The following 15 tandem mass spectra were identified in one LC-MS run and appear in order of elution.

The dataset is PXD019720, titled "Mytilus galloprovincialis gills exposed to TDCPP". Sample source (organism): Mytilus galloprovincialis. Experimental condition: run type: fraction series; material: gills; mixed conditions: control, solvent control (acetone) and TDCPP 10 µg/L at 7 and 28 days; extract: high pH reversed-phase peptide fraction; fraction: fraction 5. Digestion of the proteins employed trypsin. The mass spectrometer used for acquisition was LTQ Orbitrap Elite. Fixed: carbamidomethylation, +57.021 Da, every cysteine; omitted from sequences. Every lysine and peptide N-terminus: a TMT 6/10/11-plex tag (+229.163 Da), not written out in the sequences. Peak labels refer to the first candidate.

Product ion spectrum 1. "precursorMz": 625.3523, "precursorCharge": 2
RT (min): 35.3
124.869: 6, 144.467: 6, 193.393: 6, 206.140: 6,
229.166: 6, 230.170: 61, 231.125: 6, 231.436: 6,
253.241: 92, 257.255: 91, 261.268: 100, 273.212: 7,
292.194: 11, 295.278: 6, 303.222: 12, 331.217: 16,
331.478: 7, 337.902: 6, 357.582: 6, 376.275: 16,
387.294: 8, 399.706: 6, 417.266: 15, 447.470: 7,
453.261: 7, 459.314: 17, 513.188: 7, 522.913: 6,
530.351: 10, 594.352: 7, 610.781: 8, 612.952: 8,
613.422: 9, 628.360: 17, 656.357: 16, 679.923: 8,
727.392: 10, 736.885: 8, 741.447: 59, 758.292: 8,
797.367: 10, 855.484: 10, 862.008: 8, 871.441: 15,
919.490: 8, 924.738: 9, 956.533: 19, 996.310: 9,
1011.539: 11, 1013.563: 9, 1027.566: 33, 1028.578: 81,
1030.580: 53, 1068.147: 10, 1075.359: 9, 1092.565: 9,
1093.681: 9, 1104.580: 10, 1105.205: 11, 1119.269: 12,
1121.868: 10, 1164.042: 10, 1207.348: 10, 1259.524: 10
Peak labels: y1 at 376.275 | y3 at 594.352 | y6 at 919.490 | b1 at 331.217 | b4 at 656.357 | b5 at 727.392 | y2-CH4SO at 459.314 | y3-CH4SO at 530.351 | y5-CH4SO at 741.447 | y6-CH4SO at 855.484 | a1 at 303.222 | a2 at 417.266 | a4 at 628.360 | intact tag at 230.170
Candidate sequences: {"TNPNAM(ox)K": 0.90}
Molecular formula: C47[13C]8H94N12[15N]2O16S | Error: -0.1 ppm | Residues the ladder does not order: N2-N4

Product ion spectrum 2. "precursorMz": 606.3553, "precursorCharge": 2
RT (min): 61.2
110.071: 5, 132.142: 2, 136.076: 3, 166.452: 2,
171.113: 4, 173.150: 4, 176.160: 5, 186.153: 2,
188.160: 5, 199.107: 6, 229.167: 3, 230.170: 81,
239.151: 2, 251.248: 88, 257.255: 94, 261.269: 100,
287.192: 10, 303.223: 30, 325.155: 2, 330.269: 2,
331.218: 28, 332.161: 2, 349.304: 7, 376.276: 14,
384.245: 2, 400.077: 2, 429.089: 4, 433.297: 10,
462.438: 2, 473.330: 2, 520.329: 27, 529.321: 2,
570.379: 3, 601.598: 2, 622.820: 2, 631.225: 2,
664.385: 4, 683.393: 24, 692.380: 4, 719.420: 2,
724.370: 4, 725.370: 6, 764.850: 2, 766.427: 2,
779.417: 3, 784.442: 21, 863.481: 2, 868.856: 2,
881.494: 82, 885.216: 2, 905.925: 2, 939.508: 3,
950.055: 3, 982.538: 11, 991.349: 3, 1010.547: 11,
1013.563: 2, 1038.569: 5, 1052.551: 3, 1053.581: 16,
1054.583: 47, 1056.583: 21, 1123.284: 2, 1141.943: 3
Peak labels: y1 at 376.276 | y2 at 433.297 | y3 at 520.329 | y4 at 683.393 | y5 at 784.442 | y6 at 881.494 | b1 at 331.218 | b3 at 529.321 | b4 at 692.380 | b5 at 779.417 | y5-H2O at 766.427 | y6-H2O at 863.481 | a1 at 303.223 | a4 at 664.385 | immonium Y at 136.076 | intact tag at 230.170
Candidate sequences: {"TPTYSGK": 0.99}
Molecular formula: C49[13C]8H92N10[15N]2O16 | Error: -0.2 ppm | Residues the ladder does not order: none

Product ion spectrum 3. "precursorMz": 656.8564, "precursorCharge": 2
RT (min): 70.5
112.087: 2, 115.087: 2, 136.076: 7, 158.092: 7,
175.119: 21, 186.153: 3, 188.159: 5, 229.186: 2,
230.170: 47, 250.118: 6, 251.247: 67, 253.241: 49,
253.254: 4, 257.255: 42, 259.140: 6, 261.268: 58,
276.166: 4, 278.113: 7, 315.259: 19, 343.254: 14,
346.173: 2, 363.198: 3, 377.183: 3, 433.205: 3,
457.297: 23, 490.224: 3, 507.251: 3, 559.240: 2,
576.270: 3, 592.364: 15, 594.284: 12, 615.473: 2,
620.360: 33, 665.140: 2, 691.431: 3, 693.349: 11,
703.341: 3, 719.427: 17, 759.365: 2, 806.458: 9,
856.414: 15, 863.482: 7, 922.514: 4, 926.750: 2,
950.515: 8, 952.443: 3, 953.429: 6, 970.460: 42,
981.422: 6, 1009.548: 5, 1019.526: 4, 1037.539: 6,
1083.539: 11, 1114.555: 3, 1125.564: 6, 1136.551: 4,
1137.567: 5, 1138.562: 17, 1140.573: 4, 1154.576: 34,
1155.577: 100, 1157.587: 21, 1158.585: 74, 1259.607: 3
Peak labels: y1 at 175.119 | y2 at 276.166 | y3 at 363.198 | y5 at 507.251 | y6 at 594.284 | y7 at 693.349 | y8 at 856.414 | y9 at 970.460 | b1 at 343.254 | b2 at 457.297 | b3 at 620.360 | b4 at 719.427 | b5 at 806.458 | b6 at 863.482 | b7 at 950.515 | b8 at 1037.539 | y1-NH3 at 158.092 | y2-NH3 at 259.140 | y3-NH3 at 346.173 | y4-NH3 at 433.205 | y5-NH3 at 490.224 | y6-H2O at 576.270 | y9-H2O at 952.443 | y9-NH3 at 953.429 | b8-H2O at 1019.526 | a1 at 315.259 | a3 at 592.364 | a4 at 691.431 | a7 at 922.514 | a8 at 1009.548 | int(NYV) at 377.183 | immonium R-NH3 at 112.087 | immonium Y at 136.076 | intact tag at 230.170
Candidate sequences: {"INYVSGSSTR": 0.99}
Molecular formula: C53[13C]4H94N15[15N]O19 | Error: -0.2 ppm | Residues the ladder does not order: none

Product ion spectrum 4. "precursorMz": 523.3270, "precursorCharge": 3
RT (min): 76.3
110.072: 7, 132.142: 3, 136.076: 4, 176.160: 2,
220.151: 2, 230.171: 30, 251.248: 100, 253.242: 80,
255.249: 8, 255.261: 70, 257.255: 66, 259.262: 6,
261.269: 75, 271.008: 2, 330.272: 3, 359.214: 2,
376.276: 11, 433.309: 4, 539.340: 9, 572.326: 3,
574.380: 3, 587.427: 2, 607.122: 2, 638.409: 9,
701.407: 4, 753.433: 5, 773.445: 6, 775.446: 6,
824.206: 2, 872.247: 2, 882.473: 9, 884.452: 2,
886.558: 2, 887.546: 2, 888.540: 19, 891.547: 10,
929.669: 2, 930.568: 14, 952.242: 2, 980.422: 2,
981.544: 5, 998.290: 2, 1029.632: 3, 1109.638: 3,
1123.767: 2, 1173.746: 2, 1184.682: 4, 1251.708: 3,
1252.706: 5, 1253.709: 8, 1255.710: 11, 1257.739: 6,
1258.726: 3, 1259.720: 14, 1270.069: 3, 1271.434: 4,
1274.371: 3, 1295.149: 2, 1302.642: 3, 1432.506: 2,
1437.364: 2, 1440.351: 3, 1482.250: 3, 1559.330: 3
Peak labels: y1 at 376.276 | y2 at 539.340 | y3 at 638.409 | y4 at 753.433 | y5 at 882.473 | y6 at 981.544 | b1 at 587.427 | b4 at 930.568 | b5 at 1029.632 | immonium Y at 136.076 | intact tag at 230.171
Candidate sequences: {"KVEDVYK": 0.90}
Molecular formula: C64[13C]12H125N12[15N]3O19 | Error: +0.1 ppm | Residues the ladder does not order: none

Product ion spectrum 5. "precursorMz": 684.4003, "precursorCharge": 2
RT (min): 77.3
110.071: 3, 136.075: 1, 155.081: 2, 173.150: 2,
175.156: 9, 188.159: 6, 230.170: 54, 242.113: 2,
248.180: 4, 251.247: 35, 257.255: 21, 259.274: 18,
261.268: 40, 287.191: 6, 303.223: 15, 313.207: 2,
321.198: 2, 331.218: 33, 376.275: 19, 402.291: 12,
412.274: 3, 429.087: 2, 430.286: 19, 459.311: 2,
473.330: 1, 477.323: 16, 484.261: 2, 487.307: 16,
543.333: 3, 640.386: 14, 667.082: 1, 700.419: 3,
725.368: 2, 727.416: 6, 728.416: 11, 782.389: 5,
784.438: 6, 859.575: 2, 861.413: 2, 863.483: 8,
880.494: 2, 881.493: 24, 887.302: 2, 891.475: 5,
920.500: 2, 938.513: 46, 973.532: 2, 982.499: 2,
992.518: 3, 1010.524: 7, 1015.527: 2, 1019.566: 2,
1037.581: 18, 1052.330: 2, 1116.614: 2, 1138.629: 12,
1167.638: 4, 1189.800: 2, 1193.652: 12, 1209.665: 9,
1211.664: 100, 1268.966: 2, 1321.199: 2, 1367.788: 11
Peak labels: y1 at 376.275 | y2 at 477.323 | y3 at 640.386 | y4 at 727.416 | y5 at 784.438 | y6 at 881.493 | y7 at 938.513 | y8 at 1037.581 | b1 at 331.218 | b2 at 430.286 | b3 at 487.307 | b6 at 728.416 | b7 at 891.475 | b8 at 992.518 | y6-H2O at 863.483 | y7-H2O at 920.500 | y8-H2O at 1019.566 | b2-H2O at 412.274 | a1 at 303.223 | a2 at 402.291 | a3 at 459.311 | a6 at 700.419 | parent at 1367.788 | int(GP) at 155.081 | int(PGS) at 242.113 | immonium Y at 136.075 | intact tag at 230.170
Candidate sequences: {"TVGPGSYTK": 0.99}
Molecular formula: C56[13C]8H104N12[15N]2O18 | Error: -0.1 ppm | Residues the ladder does not order: none

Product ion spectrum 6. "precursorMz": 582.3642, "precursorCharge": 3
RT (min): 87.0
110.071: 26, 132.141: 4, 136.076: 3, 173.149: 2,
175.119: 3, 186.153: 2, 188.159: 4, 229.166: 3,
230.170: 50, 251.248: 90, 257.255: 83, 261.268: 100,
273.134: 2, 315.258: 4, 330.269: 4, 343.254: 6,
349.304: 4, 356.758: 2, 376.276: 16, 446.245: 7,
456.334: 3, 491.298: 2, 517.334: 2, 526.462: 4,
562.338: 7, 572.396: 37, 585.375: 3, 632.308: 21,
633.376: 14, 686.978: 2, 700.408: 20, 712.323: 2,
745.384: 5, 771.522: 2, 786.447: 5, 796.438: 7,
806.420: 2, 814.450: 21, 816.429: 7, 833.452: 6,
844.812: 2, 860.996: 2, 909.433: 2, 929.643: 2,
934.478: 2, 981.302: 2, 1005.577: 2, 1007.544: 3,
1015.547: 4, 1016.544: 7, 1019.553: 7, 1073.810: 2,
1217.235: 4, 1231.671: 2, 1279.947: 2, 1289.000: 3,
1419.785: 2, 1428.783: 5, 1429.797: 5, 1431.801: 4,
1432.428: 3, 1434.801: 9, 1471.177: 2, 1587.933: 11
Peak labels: y1 at 376.276 | y3 at 572.396 | b2 at 446.245 | b4 at 632.308 | b5 at 745.384 | b6 at 816.429 | intact tag at 230.170
Candidate sequences: {"TDADLAKPVK": 0.90}
Molecular formula: C70[13C]12H140N15[15N]3O22 | Error: +0.3 ppm | Residues the ladder does not order: T1-D2, A3-D4, P8-V9
Likely interfering peptide: LIEDNHYAADK [z=3] - b2 at 456.334 | y3 at 562.338 | y4 at 633.376 | b4 at 700.408 | y5 at 796.438 | b5 at 814.450

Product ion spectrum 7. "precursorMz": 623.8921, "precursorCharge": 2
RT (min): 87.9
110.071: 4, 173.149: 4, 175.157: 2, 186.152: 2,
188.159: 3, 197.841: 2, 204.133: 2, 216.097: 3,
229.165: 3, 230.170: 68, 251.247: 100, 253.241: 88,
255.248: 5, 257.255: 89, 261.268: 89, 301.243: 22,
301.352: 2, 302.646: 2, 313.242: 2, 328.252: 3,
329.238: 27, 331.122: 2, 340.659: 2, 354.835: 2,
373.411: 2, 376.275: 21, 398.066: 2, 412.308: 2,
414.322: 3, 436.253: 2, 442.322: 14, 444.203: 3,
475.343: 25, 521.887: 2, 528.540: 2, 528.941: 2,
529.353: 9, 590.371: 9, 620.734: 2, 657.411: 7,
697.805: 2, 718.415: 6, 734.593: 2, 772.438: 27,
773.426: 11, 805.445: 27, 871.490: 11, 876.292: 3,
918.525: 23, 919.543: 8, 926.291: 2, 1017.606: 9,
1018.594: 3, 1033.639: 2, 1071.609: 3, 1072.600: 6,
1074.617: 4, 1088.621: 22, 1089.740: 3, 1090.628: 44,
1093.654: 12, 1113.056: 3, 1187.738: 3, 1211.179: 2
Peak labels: y1 at 376.275 | y2 at 475.343 | y3 at 590.371 | b1 at 329.238 | b2 at 442.322 | b3 at 529.353 | b4 at 657.411 | b5 at 772.438 | a1 at 301.243 | a2 at 414.322 | intact tag at 230.170
Candidate sequences: {"VLSQDVK": 0.98}
Molecular formula: C50[13C]8H101N11[15N]2O16 | Error: -0.1 ppm | Residues the ladder does not order: none

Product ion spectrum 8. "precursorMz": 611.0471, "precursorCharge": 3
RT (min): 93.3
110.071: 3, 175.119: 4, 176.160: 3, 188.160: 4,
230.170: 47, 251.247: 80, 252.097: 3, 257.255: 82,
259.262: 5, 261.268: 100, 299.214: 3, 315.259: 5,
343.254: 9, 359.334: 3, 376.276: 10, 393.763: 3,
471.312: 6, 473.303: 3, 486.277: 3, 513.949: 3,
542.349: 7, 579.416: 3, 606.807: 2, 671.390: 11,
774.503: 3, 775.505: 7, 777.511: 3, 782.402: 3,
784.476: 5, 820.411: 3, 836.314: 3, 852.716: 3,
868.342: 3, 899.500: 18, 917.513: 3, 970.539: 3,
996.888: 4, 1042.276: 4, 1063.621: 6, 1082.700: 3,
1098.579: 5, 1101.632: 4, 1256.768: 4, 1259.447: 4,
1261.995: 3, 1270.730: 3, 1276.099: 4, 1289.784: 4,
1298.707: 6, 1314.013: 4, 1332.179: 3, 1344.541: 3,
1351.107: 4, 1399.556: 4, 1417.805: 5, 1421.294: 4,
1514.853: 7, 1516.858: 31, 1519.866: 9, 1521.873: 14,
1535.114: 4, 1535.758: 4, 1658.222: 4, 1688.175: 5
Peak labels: y1 at 376.276 | y7 at 1289.784 | b1 at 343.254 | b2 at 471.312 | b3 at 542.349 | b4 at 671.390 | b5 at 784.476 | b6 at 899.500 | b7 at 970.539 | a1 at 315.259 | intact tag at 230.170
Candidate sequences: {"LQAEIDAQKK": 0.90}
Molecular formula: C73[13C]12H146N17[15N]3O23 | Error: +0.6 ppm | Residues the ladder does not order: Q8-K9

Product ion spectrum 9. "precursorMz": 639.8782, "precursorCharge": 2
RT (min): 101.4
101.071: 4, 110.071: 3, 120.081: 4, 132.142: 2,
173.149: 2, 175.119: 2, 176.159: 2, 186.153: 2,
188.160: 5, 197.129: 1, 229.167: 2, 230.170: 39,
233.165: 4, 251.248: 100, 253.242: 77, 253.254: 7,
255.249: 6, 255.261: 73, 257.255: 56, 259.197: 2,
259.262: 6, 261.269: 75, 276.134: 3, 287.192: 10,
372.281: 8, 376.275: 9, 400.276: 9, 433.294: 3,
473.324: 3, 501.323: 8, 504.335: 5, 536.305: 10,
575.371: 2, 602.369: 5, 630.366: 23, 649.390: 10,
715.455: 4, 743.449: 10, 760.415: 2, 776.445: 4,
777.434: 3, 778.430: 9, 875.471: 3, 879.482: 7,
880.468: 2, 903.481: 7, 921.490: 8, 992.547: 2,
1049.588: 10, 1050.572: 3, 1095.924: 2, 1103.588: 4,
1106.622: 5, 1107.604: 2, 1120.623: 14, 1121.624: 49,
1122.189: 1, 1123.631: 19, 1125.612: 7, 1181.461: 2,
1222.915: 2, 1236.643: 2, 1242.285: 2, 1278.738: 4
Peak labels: y1 at 376.275 | y2 at 536.305 | y3 at 649.390 | y4 at 778.430 | y5 at 879.482 | b1 at 287.192 | b2 at 400.276 | b3 at 501.323 | b4 at 630.366 | b5 at 743.449 | b6 at 903.481 | y4-H2O at 760.415 | a1 at 259.197 | a2 at 372.281 | a3 at 473.324 | a4 at 602.369 | a5 at 715.455 | intact tag at 230.170
Candidate sequences: {"GLTELCK": 0.99}
Molecular formula: C50[13C]8H101N11[15N]2O16S | Error: -0.0 ppm | Residues the ladder does not order: none

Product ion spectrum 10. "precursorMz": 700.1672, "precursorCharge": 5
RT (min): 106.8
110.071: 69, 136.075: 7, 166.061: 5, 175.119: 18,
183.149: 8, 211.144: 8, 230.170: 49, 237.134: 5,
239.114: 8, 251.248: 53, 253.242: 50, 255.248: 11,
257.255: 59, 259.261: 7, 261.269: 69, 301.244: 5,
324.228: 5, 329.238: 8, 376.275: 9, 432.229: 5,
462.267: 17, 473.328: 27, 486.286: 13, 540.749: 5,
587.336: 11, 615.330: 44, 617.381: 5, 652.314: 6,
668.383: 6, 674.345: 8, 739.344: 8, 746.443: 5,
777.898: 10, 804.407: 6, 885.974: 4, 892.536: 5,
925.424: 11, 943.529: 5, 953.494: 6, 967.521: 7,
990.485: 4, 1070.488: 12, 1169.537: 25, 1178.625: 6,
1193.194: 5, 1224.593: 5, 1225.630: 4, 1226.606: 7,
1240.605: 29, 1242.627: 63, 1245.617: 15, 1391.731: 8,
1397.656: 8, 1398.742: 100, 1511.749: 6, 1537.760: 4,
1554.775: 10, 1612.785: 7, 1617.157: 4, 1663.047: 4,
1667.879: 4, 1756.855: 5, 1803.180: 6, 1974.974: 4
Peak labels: y1 at 175.119 | y4 at 462.267 | y6 at 674.345 | y11 at 1391.731 | y12 2+ at 777.898 | y13 at 1667.879 | y15 2+ at 953.494 | b3 at 486.286 | b4 at 615.330 | b10 at 1169.537 | y12-NH3 at 1537.760 | b9-H2O 2+ at 540.749 | b22-H2O 2+ at 1224.593 | a4 at 587.336 | int(PLI) at 324.228 | immonium H at 110.071 | immonium Y at 136.075 | intact tag at 230.170
Candidate sequences: {"AANEHGDSSAPLIVHTIYSGESKPDSSLR": 0.90}
Molecular formula: C145[13C]8H244N40[15N]2O51 | Error: -0.1 ppm | Residues the ladder does not order: A1-N3, H5-A10, P11-V14, H15-T16, S19-K23, P24-D25, S26-L28

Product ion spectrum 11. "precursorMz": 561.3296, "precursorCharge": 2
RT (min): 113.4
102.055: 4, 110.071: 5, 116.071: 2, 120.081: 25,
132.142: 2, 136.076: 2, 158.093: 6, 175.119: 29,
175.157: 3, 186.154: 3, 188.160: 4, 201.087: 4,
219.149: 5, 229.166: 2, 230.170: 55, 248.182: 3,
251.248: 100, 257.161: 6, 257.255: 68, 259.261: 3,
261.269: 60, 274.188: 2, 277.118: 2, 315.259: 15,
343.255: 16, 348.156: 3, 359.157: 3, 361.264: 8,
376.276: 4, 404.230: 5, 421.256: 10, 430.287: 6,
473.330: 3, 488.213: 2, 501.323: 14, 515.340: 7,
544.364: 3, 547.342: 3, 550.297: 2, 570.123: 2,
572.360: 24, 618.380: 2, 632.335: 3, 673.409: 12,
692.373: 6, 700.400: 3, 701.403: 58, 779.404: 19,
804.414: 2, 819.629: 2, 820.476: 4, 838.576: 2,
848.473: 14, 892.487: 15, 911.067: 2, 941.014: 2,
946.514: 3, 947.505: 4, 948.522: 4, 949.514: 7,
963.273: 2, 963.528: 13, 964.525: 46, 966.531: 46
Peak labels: y1 at 175.119 | y2 at 274.188 | y3 at 421.256 | y4 at 550.297 | y6 at 692.373 | y7 at 779.404 | b1 at 343.255 | b2 at 430.287 | b3 at 501.323 | b4 at 572.360 | b5 at 701.403 | b6 at 848.473 | y1-NH3 at 158.093 | y2-NH3 at 257.161 | y3-NH3 at 404.230 | a1 at 315.259 | a3 at 473.330 | a4 at 544.364 | a5 at 673.409 | a6 at 820.476 | int(AEF) at 348.156 | int(SAAE) at 359.157 | immonium E at 102.055 | immonium F at 120.081 | intact tag at 230.170
Candidate sequences: {"LSAAEFVR": 0.99}
Molecular formula: C48[13C]4H85N12[15N]O14 | Error: +0.3 ppm | Residues the ladder does not order: none

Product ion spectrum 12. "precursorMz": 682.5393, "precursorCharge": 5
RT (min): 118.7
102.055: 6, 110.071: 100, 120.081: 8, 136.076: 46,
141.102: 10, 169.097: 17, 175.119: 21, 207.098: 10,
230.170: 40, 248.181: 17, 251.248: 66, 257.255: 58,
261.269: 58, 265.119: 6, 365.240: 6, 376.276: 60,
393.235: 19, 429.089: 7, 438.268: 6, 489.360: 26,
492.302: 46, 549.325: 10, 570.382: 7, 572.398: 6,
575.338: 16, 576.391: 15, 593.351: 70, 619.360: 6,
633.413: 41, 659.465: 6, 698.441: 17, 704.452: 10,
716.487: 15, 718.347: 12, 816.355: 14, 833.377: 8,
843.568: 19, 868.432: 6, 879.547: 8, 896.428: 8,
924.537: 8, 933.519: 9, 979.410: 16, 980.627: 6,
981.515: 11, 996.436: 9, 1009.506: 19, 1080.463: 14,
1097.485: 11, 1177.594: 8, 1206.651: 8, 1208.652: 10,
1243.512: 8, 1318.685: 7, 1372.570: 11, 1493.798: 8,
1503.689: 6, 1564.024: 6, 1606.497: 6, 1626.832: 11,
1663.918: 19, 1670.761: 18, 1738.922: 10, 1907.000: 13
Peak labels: y1 at 175.119 | y5 at 718.347 | y6 at 833.377 | y7 at 996.436 | y8 at 1097.485 | y13 at 1670.761 | b1 at 393.235 | b2 at 492.302 | b3 at 593.351 | b13 at 1738.922 | b15 at 1907.000 | y6-NH3 at 816.355 | y7-NH3 at 979.410 | y8-NH3 at 1080.463 | y9-NH3 at 1243.512 | y10-NH3 at 1372.570 | b3-H2O at 575.338 | a1 at 365.240 | immonium E at 102.055 | immonium H at 110.071 | immonium Y at 136.076 | intact tag at 230.170
Candidate sequences: {"YVTHSAASRPYYLPAIEYTYDEEERR": 0.90}
Molecular formula: C151[13C]4H227N38[15N]O48 | Error: -0.7 ppm | Residues the ladder does not order: H4-L13, P14-A15, I16-Y18, E22-R25

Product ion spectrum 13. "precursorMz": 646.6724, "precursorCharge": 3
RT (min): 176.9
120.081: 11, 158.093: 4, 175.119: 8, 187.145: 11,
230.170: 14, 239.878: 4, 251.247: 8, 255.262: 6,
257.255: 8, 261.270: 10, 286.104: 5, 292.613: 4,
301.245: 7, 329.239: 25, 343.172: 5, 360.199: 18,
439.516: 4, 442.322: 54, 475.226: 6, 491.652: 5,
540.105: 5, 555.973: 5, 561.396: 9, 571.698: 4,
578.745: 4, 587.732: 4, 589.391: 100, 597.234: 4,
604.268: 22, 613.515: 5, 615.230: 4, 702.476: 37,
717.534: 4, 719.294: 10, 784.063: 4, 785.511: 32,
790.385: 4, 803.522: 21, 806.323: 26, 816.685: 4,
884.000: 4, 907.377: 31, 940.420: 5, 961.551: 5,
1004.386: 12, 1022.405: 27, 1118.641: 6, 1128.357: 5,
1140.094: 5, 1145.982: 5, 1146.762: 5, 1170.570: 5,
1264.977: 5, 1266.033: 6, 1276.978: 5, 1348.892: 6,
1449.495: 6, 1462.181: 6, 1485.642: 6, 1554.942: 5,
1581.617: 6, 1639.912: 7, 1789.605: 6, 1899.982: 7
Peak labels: y1 at 175.119 | y3 at 360.199 | y4 at 475.226 | y5 at 604.268 | y6 at 719.294 | y7 at 806.323 | y8 at 907.377 | y9 at 1022.405 | b1 at 329.239 | b2 at 442.322 | b3 at 589.391 | b4 at 702.476 | b5 at 803.522 | y1-NH3 at 158.093 | y3-NH3 at 343.172 | y9-H2O at 1004.386 | b5-H2O at 785.511 | a1 at 301.245 | a3 at 561.396 | immonium F at 120.081 | intact tag at 230.170
Candidate sequences: {"VLFITLDTSDEDNAR": 0.99}
Molecular formula: C81[13C]4H137N20[15N]O30 | Error: +0.5 ppm | Residues the ladder does not order: N13-A14

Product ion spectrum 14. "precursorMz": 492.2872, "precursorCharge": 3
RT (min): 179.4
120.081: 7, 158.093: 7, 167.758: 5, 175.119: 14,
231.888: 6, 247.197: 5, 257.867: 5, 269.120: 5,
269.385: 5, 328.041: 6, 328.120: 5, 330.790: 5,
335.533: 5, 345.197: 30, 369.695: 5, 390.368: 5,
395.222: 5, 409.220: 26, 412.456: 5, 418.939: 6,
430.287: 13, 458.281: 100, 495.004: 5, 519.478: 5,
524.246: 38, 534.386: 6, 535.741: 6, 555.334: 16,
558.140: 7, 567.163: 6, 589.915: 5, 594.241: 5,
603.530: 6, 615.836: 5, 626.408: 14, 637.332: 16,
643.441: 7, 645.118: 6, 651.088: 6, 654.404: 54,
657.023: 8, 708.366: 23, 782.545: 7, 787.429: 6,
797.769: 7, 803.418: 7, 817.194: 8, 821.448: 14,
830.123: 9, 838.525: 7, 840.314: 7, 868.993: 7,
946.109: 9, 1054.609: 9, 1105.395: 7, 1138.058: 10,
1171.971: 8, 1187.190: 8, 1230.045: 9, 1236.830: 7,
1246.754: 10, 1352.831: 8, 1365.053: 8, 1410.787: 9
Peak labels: y1 at 175.119 | y3 at 409.220 | y4 at 524.246 | y5 at 637.332 | y6 at 708.366 | y7 at 821.448 | b1 at 345.197 | b2 at 458.281 | b3 at 555.334 | b4 at 654.404 | b6 at 838.525 | y1-NH3 at 158.093 | a2 at 430.287 | a4 at 626.408 | immonium F at 120.081
Candidate sequences: {"DLPVLAIDSFR": 0.99}
Molecular formula: C65[13C]4H112N15[15N]O19 | Error: +0.2 ppm | Residues the ladder does not order: S9-F10

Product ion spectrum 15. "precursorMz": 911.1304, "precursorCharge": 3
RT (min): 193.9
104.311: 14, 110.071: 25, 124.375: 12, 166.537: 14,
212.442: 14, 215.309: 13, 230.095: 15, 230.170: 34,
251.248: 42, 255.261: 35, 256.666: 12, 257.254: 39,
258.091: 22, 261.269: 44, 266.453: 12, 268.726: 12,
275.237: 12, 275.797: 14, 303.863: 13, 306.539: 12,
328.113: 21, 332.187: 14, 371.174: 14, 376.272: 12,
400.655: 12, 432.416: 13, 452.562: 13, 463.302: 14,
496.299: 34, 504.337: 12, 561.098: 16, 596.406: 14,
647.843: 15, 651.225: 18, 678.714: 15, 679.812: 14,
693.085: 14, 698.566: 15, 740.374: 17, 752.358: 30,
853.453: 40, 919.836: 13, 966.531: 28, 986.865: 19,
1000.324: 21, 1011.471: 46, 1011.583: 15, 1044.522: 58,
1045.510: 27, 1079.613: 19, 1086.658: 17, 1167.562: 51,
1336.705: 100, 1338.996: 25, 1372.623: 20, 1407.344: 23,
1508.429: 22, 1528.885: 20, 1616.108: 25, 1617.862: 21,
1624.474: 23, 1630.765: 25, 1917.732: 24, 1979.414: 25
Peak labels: y4 at 496.299 | y6 at 740.374 | y7 at 853.453 | y8 at 966.531 | y9 at 1079.613 | y11 at 1336.705 | b4 at 752.358 | b7 at 1011.471 | b9 at 1167.562 | int(PCI) at 371.174 | immonium H at 110.071 | intact tag at 230.170
Candidate sequences: {"SFQCTTGVGLDPCILLEDAIHR": 0.90}
Molecular formula: C115[13C]4H192N31[15N]O37S2 | Error: +0.8 ppm | Residues the ladder does not order: S1-C4, T5-G7, V8-G9, L10-D11, P12-C13, E17-D18, A19-R22